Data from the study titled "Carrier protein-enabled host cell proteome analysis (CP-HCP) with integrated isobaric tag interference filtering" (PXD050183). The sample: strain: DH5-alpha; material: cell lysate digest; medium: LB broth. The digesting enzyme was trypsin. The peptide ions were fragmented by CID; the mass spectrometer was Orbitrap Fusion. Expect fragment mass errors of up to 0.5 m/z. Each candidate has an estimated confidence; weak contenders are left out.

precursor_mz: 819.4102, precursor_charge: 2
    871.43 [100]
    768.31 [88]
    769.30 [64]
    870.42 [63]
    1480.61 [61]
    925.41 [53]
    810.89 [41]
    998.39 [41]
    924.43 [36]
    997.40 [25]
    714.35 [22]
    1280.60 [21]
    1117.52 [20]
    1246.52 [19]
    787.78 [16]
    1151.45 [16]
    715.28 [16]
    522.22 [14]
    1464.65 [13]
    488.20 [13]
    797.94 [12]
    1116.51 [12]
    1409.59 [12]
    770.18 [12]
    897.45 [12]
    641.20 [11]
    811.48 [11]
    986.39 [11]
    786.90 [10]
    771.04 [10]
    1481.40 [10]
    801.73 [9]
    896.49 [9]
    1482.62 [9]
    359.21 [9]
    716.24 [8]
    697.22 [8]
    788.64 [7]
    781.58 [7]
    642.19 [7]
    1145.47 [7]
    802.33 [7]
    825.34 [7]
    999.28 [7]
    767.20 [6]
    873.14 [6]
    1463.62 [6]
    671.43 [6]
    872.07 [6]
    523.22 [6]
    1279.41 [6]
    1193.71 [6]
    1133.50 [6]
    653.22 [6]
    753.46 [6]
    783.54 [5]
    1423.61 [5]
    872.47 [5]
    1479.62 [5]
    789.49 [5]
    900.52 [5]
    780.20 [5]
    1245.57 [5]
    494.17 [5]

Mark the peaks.
359.21  y3 +LAR
488.20  y4 +E
714.35  y6 +PE
870.42  y8 +GV
1116.51  y10 +MD
1245.57  y11 +E
522.22  b2 +[TMT6plex]-YE
653.22  b3 +M
768.31  b4 +D
825.34  b5 +G
924.43  b6 +V
1279.41  b9 +PEE
1463.62  b11 +LA
1133.50  b8-NH3
494.17  a2
523.22  b2 iso1

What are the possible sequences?
[TMT6plex]-YEMDGVPEELAR, firm

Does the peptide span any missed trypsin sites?
Zero.

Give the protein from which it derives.
Large ribosomal subunit protein uL16 (rplP, P0ADY9), residues 103 to 114.